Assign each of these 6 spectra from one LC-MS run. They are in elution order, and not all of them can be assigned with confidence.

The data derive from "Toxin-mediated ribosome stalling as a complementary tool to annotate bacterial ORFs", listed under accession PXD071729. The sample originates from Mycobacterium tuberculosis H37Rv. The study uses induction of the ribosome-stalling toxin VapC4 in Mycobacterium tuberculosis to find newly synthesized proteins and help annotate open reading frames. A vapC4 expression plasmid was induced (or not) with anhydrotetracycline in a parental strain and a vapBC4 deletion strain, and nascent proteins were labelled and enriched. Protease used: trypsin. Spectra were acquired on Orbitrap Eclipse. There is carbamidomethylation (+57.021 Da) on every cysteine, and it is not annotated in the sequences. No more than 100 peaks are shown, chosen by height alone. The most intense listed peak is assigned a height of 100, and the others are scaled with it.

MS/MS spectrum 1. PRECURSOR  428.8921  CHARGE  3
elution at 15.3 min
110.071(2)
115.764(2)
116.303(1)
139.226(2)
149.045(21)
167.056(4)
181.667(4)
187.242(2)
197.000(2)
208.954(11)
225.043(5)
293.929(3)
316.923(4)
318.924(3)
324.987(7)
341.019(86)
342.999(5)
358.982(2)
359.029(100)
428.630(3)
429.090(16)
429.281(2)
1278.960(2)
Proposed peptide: not identified
Precursor neutral mass: 1283.654 Da

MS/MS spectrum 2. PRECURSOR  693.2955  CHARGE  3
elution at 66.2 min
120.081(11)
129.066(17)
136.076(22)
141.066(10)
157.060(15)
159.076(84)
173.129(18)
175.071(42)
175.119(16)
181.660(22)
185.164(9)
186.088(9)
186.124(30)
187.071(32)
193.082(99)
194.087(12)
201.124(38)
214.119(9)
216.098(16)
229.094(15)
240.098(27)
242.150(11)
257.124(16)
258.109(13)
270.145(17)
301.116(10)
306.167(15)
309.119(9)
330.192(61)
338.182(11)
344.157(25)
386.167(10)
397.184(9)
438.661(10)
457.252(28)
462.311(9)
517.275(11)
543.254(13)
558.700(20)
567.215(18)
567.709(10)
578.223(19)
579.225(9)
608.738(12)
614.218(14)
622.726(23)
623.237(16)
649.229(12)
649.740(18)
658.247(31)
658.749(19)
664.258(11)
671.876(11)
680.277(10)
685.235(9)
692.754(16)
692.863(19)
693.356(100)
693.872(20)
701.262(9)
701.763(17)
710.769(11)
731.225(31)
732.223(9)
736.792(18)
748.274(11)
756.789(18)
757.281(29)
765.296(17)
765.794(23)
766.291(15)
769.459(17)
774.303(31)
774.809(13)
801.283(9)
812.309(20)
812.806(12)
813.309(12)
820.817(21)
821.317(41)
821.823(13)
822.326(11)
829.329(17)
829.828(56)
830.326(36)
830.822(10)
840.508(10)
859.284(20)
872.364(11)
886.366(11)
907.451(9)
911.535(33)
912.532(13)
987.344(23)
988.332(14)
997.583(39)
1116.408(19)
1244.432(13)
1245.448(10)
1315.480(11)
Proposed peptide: none found
Precursor neutral mass: 2076.865 Da

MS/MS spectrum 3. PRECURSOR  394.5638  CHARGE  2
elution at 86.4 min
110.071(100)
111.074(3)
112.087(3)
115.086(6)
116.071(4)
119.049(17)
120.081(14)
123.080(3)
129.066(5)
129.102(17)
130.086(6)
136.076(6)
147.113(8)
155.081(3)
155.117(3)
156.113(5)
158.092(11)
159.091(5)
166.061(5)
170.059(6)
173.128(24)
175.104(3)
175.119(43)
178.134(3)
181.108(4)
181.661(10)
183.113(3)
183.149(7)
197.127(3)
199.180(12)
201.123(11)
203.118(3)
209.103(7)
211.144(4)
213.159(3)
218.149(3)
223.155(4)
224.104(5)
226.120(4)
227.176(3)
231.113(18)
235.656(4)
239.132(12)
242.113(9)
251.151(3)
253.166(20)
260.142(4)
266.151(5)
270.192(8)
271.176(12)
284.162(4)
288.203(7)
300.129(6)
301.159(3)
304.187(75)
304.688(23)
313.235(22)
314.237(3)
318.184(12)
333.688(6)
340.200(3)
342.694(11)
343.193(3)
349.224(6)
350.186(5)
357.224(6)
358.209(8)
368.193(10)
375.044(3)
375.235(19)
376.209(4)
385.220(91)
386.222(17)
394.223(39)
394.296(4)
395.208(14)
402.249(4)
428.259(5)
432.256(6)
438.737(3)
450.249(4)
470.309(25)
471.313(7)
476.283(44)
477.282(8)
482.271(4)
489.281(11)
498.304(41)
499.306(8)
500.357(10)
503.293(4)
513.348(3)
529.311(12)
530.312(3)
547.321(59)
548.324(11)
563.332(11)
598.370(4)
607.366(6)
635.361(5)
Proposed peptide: none found
Precursor neutral mass: 787.113 Da

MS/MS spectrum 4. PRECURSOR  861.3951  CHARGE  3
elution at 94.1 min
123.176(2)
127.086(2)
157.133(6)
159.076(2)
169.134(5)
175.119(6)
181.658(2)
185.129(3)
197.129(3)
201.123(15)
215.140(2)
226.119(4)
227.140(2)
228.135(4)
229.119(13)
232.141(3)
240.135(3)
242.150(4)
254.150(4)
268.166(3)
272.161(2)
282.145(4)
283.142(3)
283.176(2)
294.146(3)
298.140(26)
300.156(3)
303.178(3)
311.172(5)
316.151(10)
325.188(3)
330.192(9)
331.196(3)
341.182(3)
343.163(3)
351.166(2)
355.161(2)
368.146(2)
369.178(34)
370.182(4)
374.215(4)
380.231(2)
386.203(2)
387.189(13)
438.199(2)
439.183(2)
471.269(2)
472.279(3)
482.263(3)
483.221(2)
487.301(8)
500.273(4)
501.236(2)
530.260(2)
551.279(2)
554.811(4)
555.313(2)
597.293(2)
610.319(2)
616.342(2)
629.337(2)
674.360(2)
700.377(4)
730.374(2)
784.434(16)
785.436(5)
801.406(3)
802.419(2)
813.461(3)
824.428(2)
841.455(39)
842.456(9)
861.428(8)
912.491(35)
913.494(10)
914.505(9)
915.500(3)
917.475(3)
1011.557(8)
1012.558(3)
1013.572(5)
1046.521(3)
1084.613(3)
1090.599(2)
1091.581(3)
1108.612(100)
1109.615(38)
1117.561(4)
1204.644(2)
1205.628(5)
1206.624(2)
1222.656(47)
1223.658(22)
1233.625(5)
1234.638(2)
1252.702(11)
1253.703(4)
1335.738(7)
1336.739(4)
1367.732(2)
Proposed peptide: unidentified
Precursor neutral mass: 2581.163 Da
Part of the spectrum fits: DLSAINPVAGPAELAAGR (2+), giving y1 175.119, b2 229.119, y2 232.141, y3 303.178, b3 316.151, y4 374.215, b4 387.189, y5 487.301, b5 500.273, y6 616.342, y8 784.434, y9 841.455, y10 912.491, y11 1011.557, y12 1108.612, y13 1222.656, y14 1335.738

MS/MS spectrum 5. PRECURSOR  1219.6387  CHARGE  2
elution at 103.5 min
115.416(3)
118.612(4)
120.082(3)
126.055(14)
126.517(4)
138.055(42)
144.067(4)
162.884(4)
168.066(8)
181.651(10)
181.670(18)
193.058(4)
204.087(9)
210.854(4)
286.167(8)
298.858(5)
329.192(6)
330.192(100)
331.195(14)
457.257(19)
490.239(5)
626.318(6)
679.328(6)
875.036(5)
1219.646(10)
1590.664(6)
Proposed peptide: unidentified
Precursor neutral mass: 2437.263 Da

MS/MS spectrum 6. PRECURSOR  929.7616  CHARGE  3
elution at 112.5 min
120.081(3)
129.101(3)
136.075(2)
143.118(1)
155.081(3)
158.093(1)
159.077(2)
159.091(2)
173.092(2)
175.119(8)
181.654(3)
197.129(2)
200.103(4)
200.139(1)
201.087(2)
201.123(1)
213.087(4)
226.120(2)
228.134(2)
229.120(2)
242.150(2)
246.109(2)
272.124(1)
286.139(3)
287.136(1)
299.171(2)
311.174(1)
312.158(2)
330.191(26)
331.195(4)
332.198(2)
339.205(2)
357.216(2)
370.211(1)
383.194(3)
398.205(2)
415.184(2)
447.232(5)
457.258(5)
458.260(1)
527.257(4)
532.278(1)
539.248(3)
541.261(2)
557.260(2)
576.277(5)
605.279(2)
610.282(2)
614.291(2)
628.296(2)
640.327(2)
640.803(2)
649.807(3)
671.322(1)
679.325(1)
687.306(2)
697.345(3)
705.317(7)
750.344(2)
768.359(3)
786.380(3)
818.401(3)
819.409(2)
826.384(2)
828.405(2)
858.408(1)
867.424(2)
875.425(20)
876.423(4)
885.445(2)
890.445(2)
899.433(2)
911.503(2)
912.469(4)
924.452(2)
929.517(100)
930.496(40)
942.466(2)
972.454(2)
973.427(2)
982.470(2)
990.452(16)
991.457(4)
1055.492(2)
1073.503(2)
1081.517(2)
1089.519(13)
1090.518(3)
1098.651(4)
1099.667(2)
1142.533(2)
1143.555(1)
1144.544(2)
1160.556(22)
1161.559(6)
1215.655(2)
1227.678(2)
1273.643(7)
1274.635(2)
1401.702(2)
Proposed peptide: not identified
Precursor neutral mass: 2786.263 Da
Part of the spectrum fits: SGTPDVASAVGMATAAQIAVDGLEENSAR (3+), giving y1 175.119, b3 246.109, y4 447.232, b6 557.260, y5 576.277, b7 628.296, y6 705.317, y7 818.401, y8 875.425, y9 990.452, y10 1089.519, y11 1160.556, y12 1273.643, y13 1401.702